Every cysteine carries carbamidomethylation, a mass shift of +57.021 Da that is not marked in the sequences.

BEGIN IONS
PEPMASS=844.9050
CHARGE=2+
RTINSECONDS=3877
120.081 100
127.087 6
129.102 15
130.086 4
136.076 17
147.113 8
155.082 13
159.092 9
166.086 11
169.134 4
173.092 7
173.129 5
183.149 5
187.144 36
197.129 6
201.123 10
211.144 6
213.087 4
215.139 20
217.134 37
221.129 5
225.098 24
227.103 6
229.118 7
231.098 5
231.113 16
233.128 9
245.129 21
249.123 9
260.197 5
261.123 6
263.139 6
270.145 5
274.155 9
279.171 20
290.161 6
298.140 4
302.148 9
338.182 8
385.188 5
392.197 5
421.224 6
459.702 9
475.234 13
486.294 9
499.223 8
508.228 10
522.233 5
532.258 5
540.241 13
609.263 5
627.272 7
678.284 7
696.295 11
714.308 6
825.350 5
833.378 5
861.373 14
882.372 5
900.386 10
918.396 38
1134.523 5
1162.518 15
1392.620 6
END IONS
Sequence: HSISDSSFGPFFTLF (0.99)
Elemental formula: C81H109N17O23 | Precursor error: +4.3 ppm | Intensity explained: 72%
Fragment assignments:
| m/z | ion |
|---|---|
| 120.08 | Imm-F |
| 127.09 | int. GP-CO |
| 155.08 | int. GP |
| 166.09 | y1 |
| 173.13 | int. SI-CO |
| 187.14 | int. TL-CO |
| 197.13 | int. TL-H2O |
| 201.12 | int. SI |
| 215.14 | int. TL |
| 217.13 | int. PF-CO |
| 221.13 | int. FT-CO |
| 225.10 | b2 |
| 231.11 | int. FT-H2O |
| 245.13 | int. PF |
| 249.12 | int. FT |
| 279.17 | y2 |
| 302.15 | int. FGP |
| 338.18 | b3 |
| 392.20 | int. PFF |
| 459.70 | b9^2 |
| 499.22 | b10-H2O^2 |
| 508.23 | b10^2 |
| 522.23 | b5-H2O |
| 540.24 | b5 |
| 609.26 | b6-H2O |
| 627.27 | b6 |
| 696.30 | b7-H2O |
| 714.31 | b7 |
| 833.38 | a8 |
| 861.37 | b8 |
| 900.39 | b9-H2O |
| 918.40 | b9 |
| 1134.52 | a11 |
| 1162.52 | b11 |
| 1392.62 | b13-H2O |

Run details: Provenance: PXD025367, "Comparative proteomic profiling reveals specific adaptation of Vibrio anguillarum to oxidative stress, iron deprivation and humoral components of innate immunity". The sample: organism: Vibrio anguillarum. Protein digestion was performed with trypsin. The mass spectrometer used was Q Exactive, with HCD as the fragmentation method.